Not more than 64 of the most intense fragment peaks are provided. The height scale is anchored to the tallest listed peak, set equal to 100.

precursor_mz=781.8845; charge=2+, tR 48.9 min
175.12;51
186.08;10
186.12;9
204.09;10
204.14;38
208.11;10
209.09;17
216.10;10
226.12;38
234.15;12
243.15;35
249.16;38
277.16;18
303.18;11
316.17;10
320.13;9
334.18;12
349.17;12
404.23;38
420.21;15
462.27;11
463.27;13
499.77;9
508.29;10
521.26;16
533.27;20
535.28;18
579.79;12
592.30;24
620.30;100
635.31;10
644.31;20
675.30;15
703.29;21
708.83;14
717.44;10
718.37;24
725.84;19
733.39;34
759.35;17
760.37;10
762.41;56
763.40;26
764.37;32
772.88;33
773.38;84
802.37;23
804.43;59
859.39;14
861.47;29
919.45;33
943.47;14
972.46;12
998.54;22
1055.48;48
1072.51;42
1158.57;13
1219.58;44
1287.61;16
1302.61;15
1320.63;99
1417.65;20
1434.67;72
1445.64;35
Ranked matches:
1. KNTFH[Oxidation]DAISETQR | 0.90
Modifications: oxidation on H5; Chemical formula: C65H103N21O24; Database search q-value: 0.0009; Protein: Egg-specific protein (693022, Q17219); Residues: 170-182; Order not shown by the fragments: none
Peak identities: {"175.12": "y(1)+", "216.10": "NT internal", "226.12": "b(2)-NH3+", "243.15": "b(2)+", "303.18": "y(2)+", "404.23": "y(3)+", "533.27": "y(4)+", "620.30": "y(5)+", "644.31": "b(5)+", "708.83": "y(12)-H2O++", "733.39": "y(6)+", "759.35": "b(6)+", "772.88": "precursor-H2O++", "773.38": "precursor-NH3++", "804.43": "y(7)+", "919.45": "y(8)+", "943.47": "b(8)+", "1055.48": "y(9)-NH3+", "1072.51": "y(9)+", "1219.58": "y(10)+", "1302.61": "y(11)-H2O+", "1320.63": "y(11)+", "1417.65": "y(12)-NH3+", "1434.67": "y(12)+"}

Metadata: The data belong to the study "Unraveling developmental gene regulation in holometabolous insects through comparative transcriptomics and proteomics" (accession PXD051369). Origin (species): Bombyx mori. Conditions of this sample: material: whole animal; time: egg, freshly laid (white); stage: egg. The digestion used trypsin. Fragmentation by HCD; spectra measured on Orbitrap Exploris 480.